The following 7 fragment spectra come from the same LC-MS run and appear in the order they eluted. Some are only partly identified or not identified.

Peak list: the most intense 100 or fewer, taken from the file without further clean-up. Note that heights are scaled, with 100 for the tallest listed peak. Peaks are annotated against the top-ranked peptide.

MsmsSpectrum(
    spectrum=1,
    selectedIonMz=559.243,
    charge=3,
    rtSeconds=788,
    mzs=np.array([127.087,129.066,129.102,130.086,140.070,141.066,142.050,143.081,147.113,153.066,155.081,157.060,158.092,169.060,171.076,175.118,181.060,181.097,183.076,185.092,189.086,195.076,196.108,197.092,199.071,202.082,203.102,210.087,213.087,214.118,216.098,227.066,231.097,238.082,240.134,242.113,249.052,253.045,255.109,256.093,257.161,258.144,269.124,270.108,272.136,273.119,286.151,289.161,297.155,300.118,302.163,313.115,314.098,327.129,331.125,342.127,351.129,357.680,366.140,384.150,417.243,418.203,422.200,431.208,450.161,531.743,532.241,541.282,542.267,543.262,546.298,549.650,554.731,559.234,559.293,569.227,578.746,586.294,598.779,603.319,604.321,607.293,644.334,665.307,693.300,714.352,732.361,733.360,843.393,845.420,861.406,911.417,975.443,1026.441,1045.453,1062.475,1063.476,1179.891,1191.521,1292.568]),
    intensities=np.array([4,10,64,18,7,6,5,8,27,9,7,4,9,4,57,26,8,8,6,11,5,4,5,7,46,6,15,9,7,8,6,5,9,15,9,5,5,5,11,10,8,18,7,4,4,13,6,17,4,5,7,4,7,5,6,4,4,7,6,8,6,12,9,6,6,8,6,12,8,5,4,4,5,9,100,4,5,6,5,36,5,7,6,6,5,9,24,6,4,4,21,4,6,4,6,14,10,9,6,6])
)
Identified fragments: 175.118 y1 +R, 289.161 y2 +N, 418.203 y3 +E, 546.298 y4 +K, 603.319 y5 +G, 302.163 y5++, 732.361 y6 +E, 861.406 y7 +E, 431.208 y7++, 975.443 y8 +N, 1062.475 y9 +S, 531.743 y9++, 1191.521 y10 +E, 1292.568 y11 +T, 142.050 b1 +(+26)-D, 199.071 b2 +G, 256.093 b3 +G, 384.150 b4 +Q, 158.092 y1-NH3, 272.136 y2-NH3, 586.294 y5-NH3, 714.352 y6-H2O, 357.680 y6-H2O++, 843.393 y7-H2O, 422.200 y7-H2O++, 1045.453 y9-NH3, 181.060 b2-H2O, 238.082 b3-H2O, 366.140 b4-H2O, 171.076 a2, 202.082 internal SN, 203.102 internal TE-CO, 213.087 internal TE-H2O, 231.097 internal TE, 240.134 internal KE-H2O, 258.144 internal KE, 313.115 internal ESN-H2O, 331.125 internal ESN, 532.241 y9++ iso1, 604.321 y5 iso1, 733.360 y6 iso1, 1063.476 y9 iso1
First choice: (+26)-DGGQTESNEEGKENR
Reliability: fairly confident, 85%
Share of listed intensity explained: 48%
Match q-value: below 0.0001
Source protein: Ubiquitin-associated protein 2-like (UBAP2L, Q14157)
Measured neutral mass: 1674.707 Da

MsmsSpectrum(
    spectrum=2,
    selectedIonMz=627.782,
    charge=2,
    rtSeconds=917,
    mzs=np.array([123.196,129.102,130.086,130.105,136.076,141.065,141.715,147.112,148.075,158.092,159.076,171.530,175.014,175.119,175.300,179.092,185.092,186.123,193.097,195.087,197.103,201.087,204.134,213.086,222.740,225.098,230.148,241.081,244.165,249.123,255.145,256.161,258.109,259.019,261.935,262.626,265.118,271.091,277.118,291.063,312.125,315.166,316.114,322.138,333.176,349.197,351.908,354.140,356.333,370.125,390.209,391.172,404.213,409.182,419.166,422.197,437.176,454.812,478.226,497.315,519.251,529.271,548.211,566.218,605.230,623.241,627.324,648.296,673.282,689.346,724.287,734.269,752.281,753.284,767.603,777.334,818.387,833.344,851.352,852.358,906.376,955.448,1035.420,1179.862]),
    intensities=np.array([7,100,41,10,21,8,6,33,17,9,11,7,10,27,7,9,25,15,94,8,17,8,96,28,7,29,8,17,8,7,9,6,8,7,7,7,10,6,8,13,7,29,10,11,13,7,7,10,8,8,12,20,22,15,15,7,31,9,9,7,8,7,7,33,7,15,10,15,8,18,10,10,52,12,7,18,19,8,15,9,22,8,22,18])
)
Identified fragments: 147.112 y1 +K, 204.134 y2 +G, 333.176 y3 +E, 404.213 y4 +A, 689.346 y7 +GEV, 818.387 y8 +E, 955.448 y9 +H, 478.226 y9++, 213.086 b2 +(+26)-AD, 437.176 b4 +SH, 566.218 b5 +E, 623.241 b6 +G, 312.125 b6++, 752.281 b7 +E, 851.352 b8 +V, 129.102 y1-H2O, 130.086 y1-NH3, 186.123 y2-H2O, 315.166 y3-H2O, 419.166 b4-H2O, 548.211 b5-H2O, 605.230 b6-H2O, 734.269 b7-H2O, 833.344 b8-H2O, 185.092 a2, 409.182 a4, 724.287 a7, 197.103 internal SH-CO, 201.087 internal AE, 225.098 internal SH, 258.109 internal AEG, 316.114 internal EGE, 354.140 internal SHE, 130.105 y1-H2O iso1, 753.284 b7 iso1, 852.358 b8 iso1
First choice: (+26)-ADSHEGEVAEGK
Reliability: fairly confident, 90%
Share of listed intensity explained: 57%
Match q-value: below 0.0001
Source protein: Docking protein 1 (DOK1, Q99704)
Measured neutral mass: 1253.549 Da

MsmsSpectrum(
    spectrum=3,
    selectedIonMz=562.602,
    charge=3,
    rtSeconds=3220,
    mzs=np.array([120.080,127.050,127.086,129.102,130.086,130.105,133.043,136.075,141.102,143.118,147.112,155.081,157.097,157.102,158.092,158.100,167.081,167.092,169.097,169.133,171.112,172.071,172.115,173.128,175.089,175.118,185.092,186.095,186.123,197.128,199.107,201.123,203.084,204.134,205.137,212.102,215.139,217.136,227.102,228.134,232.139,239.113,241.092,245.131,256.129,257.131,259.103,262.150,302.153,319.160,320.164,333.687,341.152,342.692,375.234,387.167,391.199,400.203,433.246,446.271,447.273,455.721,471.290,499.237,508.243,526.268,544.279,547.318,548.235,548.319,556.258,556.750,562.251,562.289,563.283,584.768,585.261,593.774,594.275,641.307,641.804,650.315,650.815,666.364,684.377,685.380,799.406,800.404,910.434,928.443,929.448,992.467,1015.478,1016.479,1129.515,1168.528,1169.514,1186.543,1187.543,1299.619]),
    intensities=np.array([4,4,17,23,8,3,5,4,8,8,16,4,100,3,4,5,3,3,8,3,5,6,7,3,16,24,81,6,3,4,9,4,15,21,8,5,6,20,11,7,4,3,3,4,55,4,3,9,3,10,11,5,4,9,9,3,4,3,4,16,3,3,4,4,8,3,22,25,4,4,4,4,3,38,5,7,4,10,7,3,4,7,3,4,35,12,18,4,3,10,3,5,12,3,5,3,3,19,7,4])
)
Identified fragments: 175.118 y1 +R, 262.150 y2 +S, 375.234 y3 +L, 446.271 y4 +A, 547.318 y5 +T, 684.377 y6 +H, 342.692 y6++, 799.406 y7 +D, 400.203 y7++, 928.443 y8 +E, 1015.478 y9 +S, 508.243 y9++, 1129.515 y10 +N, 1186.543 y11 +G, 593.774 y11++, 1299.619 y12 +L, 650.315 y12++, 185.092 b2 +(+26)-SA, 256.129 b3 +A, 387.167 b4 +M, 158.092 y1-NH3, 666.364 y6-H2O, 333.687 y6-H2O++, 391.199 y7-H2O++, 910.434 y8-H2O, 455.721 y8-H2O++, 499.237 y9-H2O++, 556.258 y10-H2O++, 556.750 y10-NH3++, 1168.528 y11-H2O, 1169.514 y11-NH3, 584.768 y11-H2O++, 585.261 y11-NH3++, 641.307 y12-H2O++, 641.804 y12-NH3++, 167.081 b2-H2O, 157.097 a2, 228.134 a3, 143.118 internal LG-CO, 171.112 internal LG, 172.071 internal GN, 173.128 internal LS-CO, 175.089 internal AM-CO, 201.123 internal LS, 203.084 internal AM, 217.136 internal ML-CO, 239.113 internal HT, 241.092 internal GNS-H2O, 245.131 internal ML, 259.103 internal GNS, 302.153 internal MLG, 158.100 a2 iso1, 186.095 b2 iso1, 257.131 b3 iso1, 447.273 y4 iso1, 548.319 y5 iso1, 594.275 y11++ iso1, 650.815 y12++ iso1, 685.380 y6 iso1, 800.404 y7 iso1, 929.448 y8 iso1, 1016.479 y9 iso1, 1187.543 y11 iso1
First choice: (+26)-SAAMLGNSEDHTALSR
Reliability: fairly confident, 90%
Share of listed intensity explained: 69%
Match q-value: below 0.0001
Source protein: Sorting nexin-2 (SNX2, O60749)
Measured neutral mass: 1684.784 Da

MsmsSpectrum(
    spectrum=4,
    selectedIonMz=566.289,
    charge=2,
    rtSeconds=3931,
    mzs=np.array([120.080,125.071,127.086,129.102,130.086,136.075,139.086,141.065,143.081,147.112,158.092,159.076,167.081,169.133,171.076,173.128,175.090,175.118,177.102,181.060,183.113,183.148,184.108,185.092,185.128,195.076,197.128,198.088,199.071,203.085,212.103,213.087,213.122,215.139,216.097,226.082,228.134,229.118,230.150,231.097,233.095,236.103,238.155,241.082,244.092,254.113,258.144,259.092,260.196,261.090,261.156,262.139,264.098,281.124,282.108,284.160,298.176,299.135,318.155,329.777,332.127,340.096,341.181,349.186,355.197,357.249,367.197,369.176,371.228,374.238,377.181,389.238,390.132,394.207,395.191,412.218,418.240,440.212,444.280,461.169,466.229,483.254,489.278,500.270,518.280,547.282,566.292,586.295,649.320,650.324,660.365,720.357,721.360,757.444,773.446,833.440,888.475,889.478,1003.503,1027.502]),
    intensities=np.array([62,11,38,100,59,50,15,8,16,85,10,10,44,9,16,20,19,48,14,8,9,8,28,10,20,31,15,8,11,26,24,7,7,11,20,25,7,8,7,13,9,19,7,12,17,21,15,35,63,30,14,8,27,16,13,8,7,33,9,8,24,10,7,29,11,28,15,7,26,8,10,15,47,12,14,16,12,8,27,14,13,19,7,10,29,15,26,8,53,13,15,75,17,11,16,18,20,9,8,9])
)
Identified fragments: 147.112 y1 +K, 260.196 y2 +L, 389.238 y3 +E, 518.280 y4 +E, 649.320 y5 +M, 720.357 y6 +A, 833.440 y7 +L, 212.103 b2 +(+26)-QG, 299.135 b3 +S, 412.218 b4 +L, 483.254 b5 +A, 129.102 y1-H2O, 130.086 y1-NH3, 371.228 y3-H2O, 500.270 y4-H2O, 195.076 b2-NH3, 281.124 b3-H2O, 282.108 b3-NH3, 394.207 b4-H2O, 395.191 b4-NH3, 466.229 b5-NH3, 127.086 a1, 184.108 a2, 258.144 internal GSL, 332.127 internal AME, 390.132 internal MEE, 461.169 internal AMEE, 650.324 y5 iso1, 721.360 y6 iso1
First choice: (+26)-QGSLAMEELK
Reliability: leaning, 75%
Measured neutral mass: 1130.563 Da

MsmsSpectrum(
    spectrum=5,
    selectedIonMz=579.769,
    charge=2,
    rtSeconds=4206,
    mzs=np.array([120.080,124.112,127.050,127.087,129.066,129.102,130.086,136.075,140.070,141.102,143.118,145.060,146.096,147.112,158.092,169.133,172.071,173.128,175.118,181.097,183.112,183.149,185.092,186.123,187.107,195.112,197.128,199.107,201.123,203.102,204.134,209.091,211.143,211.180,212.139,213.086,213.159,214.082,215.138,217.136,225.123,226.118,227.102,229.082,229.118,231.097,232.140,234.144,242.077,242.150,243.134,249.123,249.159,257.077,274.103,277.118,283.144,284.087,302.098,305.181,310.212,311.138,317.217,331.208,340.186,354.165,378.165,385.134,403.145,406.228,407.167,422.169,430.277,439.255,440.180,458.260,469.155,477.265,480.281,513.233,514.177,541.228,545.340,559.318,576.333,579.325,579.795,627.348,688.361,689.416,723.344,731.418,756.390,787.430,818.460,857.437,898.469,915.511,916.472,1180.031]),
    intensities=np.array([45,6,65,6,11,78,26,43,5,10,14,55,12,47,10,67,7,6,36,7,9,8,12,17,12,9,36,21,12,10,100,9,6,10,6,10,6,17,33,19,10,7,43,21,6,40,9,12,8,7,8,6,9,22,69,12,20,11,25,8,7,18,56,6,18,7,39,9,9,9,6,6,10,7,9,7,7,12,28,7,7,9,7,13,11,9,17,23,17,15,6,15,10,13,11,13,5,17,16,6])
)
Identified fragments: 147.112 y1 +K, 204.134 y2 +G, 317.217 y3 +L, 480.281 y4 +Y, 627.348 y5 +F, 756.390 y6 +E, 857.437 y7 +T, 302.098 b2 +(cam)-DE, 403.145 b3 +T, 129.102 y1-H2O, 130.086 y1-NH3, 186.123 y2-H2O, 187.107 y2-NH3, 284.087 b2-H2O, 385.134 b3-H2O, 514.177 b4-H2O, 145.060 a1, 274.103 a2, 378.165 internal TEF, 422.169 internal EFY-H2O, 440.180 internal EFY, 541.228 internal TEFY, 120.080 immonium F, 136.075 immonium Y
First choice: (cam)-DETEFYLGK
Reliability: tentative, 60%
Runners-up: DE(cam)TEFYLGK - doubtful, 10%; D(cam)ETEFYLGK - doubtful, 5%
Measured neutral mass: 1157.523 Da

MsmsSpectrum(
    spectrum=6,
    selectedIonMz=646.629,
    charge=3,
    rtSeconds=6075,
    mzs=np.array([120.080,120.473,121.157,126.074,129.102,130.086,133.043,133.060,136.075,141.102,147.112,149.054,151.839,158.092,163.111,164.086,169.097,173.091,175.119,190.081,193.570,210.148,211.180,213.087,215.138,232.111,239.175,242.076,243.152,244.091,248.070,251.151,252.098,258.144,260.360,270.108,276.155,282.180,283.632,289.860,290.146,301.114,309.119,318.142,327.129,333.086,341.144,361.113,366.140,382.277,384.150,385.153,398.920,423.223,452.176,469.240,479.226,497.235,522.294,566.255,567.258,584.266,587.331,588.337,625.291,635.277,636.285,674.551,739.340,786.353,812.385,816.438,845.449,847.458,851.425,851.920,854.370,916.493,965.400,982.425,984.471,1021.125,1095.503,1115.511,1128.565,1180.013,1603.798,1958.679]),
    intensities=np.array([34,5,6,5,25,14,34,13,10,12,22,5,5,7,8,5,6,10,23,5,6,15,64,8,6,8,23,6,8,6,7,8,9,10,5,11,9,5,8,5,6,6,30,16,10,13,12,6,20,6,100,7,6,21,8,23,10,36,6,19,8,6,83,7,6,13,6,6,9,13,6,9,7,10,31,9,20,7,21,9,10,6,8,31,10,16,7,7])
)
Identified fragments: 147.112 y1 +K, 276.155 y2 +E, 423.223 y3 +F, 522.294 y4 +V, 739.340 y6 +GC(cam), 854.370 y7 +D, 982.425 y8 +Q, 1095.503 y9 +L, 213.087 b2 +(+26)-EG, 270.108 b3 +G, 327.129 b4 +G, 384.150 b5 +G, 497.235 b6 +I, 584.266 b7 +S, 129.102 y1-H2O, 130.086 y1-NH3, 258.144 y2-H2O, 965.400 y8-NH3, 252.098 b3-H2O, 309.119 b4-H2O, 366.140 b5-H2O, 479.226 b6-H2O, 566.255 b7-H2O, 469.240 a6, 301.114 internal QDG, 333.086 internal DGC(cam), 120.080 immonium F, 133.043 immonium C(cam), 385.153 b5 iso1, 567.258 b7-H2O iso1
First choice: (+26)-EGGGGISC(cam)VLQDGC(cam)VFEK
Reliability: fairly confident, 85%
Share of listed intensity explained: 46%
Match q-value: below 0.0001
Source protein: Oxygen-dependent coproporphyrinogen-III oxidase, mitochondrial (CPOX, P36551)
Measured neutral mass: 1936.865 Da

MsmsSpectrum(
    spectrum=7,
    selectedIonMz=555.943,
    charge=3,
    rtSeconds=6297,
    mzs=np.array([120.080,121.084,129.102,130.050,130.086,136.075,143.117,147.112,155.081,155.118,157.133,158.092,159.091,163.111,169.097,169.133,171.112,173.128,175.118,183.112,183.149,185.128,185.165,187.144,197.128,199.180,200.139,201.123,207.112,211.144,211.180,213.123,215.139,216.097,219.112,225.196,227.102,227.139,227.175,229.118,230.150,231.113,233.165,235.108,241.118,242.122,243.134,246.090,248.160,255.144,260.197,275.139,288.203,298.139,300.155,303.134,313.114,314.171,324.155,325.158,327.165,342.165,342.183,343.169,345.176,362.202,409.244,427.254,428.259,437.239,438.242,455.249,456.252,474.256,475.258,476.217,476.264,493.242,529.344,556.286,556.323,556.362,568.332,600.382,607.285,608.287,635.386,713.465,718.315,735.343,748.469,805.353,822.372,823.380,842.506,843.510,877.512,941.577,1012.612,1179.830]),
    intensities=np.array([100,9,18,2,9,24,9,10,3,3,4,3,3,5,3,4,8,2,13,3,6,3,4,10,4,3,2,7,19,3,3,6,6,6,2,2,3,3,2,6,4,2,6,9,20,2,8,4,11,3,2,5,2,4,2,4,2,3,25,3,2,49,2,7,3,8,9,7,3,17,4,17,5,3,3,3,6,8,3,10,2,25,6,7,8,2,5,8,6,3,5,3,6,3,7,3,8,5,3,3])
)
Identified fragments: 147.112 y1 +K, 248.160 y2 +T, 362.202 y3 +N, 493.242 y4 +M, 607.285 y5 +N, 735.343 y6 +Q, 822.372 y7 +S, 241.118 b2 +(+26)-VD, 342.165 b3 +T, 455.249 b4 +I, 568.332 b5 +L, 129.102 y1-H2O, 130.086 y1-NH3, 230.150 y2-H2O, 345.176 y3-NH3, 476.217 y4-NH3, 718.315 y6-NH3, 805.353 y7-NH3, 324.155 b3-H2O, 437.239 b4-H2O, 213.123 a2, 314.171 a3, 427.254 a4, 187.144 internal TI-CO, 197.128 internal TI-H2O, 199.180 internal IL-CO, 207.112 internal FS-CO, 215.139 internal TI, 216.097 internal SQ, 227.175 internal IL, 235.108 internal FS, 243.134 internal LE, 246.090 internal NM, 120.080 immonium F, 121.084 immonium F iso1, 242.122 b2 iso1, 325.158 b3-H2O iso1, 343.169 b3 iso1, 428.259 a4 iso1, 438.242 b4-H2O iso1, 456.252 b4 iso1, 608.287 y5 iso1, 823.380 y7 iso1
First choice: (+26)-VDTILEFSQNMNTK
Reliability: fairly confident, 90%
Share of listed intensity explained: 62%
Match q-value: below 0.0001
Source protein: Exportin-1 (XPO1, O14980)
Measured neutral mass: 1664.807 Da

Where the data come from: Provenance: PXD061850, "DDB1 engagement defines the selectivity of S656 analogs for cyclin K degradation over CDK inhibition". The sample was prepared from Homo sapiens. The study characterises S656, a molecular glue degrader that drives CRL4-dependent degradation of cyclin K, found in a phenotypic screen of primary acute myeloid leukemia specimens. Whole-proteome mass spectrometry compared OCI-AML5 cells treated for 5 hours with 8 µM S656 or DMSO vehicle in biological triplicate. Experimental condition: strain: OCI-AML5; material: cells. Proteolysis was carried out with trypsin. Instrument: Q Exactive HF; fragmentation: HCD.